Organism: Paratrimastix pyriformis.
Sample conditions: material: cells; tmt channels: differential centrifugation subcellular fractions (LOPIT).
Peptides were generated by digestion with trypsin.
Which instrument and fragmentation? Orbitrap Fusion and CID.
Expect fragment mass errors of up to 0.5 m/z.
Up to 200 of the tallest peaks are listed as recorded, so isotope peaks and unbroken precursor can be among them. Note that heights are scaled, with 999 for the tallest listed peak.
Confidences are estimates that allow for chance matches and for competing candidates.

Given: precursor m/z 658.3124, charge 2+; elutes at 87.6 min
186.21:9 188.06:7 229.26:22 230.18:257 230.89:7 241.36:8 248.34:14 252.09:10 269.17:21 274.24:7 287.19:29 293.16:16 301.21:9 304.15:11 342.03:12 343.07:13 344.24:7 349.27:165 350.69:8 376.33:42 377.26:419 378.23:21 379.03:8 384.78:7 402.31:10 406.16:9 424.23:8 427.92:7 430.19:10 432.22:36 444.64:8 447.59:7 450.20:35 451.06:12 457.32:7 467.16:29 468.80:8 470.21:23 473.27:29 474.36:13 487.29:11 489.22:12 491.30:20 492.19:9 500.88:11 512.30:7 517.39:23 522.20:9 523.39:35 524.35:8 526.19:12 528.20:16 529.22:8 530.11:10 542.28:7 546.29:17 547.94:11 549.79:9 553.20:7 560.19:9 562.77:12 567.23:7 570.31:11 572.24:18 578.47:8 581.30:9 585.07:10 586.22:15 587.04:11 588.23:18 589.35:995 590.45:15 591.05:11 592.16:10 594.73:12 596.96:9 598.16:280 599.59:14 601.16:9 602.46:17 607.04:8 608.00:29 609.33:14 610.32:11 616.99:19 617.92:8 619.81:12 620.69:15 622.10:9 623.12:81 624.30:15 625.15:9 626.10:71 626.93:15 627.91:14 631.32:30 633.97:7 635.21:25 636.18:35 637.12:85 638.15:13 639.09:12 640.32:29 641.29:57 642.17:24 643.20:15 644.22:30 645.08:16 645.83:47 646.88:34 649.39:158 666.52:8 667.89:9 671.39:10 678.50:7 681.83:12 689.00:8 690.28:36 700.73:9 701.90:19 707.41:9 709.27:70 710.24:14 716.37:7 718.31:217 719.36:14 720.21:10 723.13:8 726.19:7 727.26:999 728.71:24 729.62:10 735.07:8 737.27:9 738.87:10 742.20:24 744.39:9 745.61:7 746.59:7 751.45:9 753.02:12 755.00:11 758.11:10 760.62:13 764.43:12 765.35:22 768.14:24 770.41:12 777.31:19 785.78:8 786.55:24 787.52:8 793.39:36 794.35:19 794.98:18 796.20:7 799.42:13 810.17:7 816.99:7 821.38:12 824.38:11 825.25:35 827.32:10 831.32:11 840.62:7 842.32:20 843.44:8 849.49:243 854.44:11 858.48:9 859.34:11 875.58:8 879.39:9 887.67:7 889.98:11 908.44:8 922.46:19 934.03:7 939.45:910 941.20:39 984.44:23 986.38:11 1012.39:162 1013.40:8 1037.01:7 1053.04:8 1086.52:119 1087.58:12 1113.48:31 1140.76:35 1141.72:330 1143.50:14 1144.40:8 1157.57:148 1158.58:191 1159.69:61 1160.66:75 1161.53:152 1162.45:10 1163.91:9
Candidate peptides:
1. (+229.16)-FPDEMYQ(+0.98)R	high
Mods: a TMT 6/10/11-plex tag on the N-terminus and deamidation on Q7
Formula: C56[13C]4H87N12[15N]O18S
Calculated monoisotopic mass: 1314.6117 Da
Error: -1.1 ppm
Matched intensity: 59%
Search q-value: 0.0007
Protein: NAD(P) transhydrogenase, mitochondrial (PAPYR_8461, B0F474)
Organism: Paratrimastix pyriformis
Order taken from the database: P2-D3
Peak assignments: 467.16 (y3); 598.16 (y4); 727.26 (y5); 939.45 (y7); 470.21 (y7++); 377.26 (b1); 589.35 (b3); 718.31 (b4); 849.49 (b5); 1012.39 (b6); 1141.72 (b7); 287.19 (y2-NH3); 450.20 (y3-NH3); 709.27 (y5-H2O); 825.25 (y6-NH3); 349.27 (a1); 984.44 (a6); 649.39 (precursor-H2O++); 378.23 (b1 iso1); 451.06 (y3-NH3 iso1); 590.45 (b3 iso1); 710.24 (y5-H2O iso1); 719.36 (b4 iso1); 1013.40 (b6 iso1)